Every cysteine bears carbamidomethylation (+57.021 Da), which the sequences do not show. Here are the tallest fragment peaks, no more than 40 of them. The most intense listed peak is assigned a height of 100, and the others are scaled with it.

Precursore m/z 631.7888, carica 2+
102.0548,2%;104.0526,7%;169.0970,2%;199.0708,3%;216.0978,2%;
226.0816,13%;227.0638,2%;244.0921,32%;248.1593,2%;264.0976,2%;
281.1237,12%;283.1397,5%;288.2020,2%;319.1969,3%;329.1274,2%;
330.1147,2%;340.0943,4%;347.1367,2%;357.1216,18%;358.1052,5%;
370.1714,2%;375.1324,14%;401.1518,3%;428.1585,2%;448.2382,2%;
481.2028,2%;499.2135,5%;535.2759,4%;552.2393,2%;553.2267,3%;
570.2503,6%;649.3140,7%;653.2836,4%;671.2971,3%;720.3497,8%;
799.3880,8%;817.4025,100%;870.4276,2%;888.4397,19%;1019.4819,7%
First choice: ENMAPANSEATK - firm, 99%
Chemical formula: C50H83N15O21S
Monoisotopic mass: 1261.5609 Da
Precursor mass error: +1.7 ppm
Annotated peaks:
248.1593 → y2 +TK
319.1969 → y3 +A
448.2382 → y4 +E
535.2759 → y5 +S
649.3140 → y6 +N
720.3497 → y7 +A
817.4025 → y8 +P
888.4397 → y9 +A
1019.4819 → y10 +M
244.0921 → b2 +EN
375.1324 → b3 +M
799.3880 → y8-H2O
870.4276 → y9-H2O
226.0816 → b2-H2O
227.0638 → b2-NH3
357.1216 → b3-H2O
358.1052 → b3-NH3
428.1585 → b4-H2O
102.0548 → a1
216.0978 → a2
347.1367 → a3
169.0970 → int(AP)
283.1397 → int(PAN)
370.1714 → int(PANS)
499.2135 → int(PANSE)
570.2503 → int(PANSEA)
104.0526 → imm. M

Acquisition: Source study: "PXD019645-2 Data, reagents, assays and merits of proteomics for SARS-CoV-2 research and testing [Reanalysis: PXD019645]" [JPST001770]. Peptides were produced with trypsin as the protease. Instrument | Orbitrap Fusion Lumos.